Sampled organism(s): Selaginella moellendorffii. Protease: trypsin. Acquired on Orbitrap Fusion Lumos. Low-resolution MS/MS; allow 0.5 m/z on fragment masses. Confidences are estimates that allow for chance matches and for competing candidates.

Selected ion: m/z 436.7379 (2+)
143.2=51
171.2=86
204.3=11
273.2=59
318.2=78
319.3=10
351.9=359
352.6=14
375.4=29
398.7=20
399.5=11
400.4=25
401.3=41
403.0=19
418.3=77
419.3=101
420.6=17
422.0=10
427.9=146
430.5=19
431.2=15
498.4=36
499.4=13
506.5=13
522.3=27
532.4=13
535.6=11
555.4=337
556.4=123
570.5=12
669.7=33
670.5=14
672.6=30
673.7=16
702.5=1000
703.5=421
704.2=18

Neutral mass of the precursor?
871.461 Da, calculated as (m/z − 1.00728) × 2.

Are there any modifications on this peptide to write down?
No, there is none to report.

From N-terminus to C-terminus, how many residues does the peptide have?
Peptide length = 8 residues.

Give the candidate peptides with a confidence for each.
GLFGFFGK [almost certain]

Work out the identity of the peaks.
702.5 y_6
703.5 y_6 isotope
351.9 y_6(2+)
555.4 y_5
427.9 parent-18(2+)
556.4 y_5 isotope
171.2 b_2
318.2 b_3
143.2 a_2
498.4 y_4
669.7 b_6
375.4 b_4
522.3 b_5
670.5 b_6 isotope
499.4 y_4 isotope

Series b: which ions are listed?
b2, b3, b4, b5 and b6.

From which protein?
PDZ domain-containing protein (SELMODRAFT_159420, D8SYD1), residues 344 to 351 (other genes whose proteins hold it: 2).

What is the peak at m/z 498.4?
The peak at m/z 498.4 is the ion y_4, which here means the last 4 residues (FFGK), charge 1+.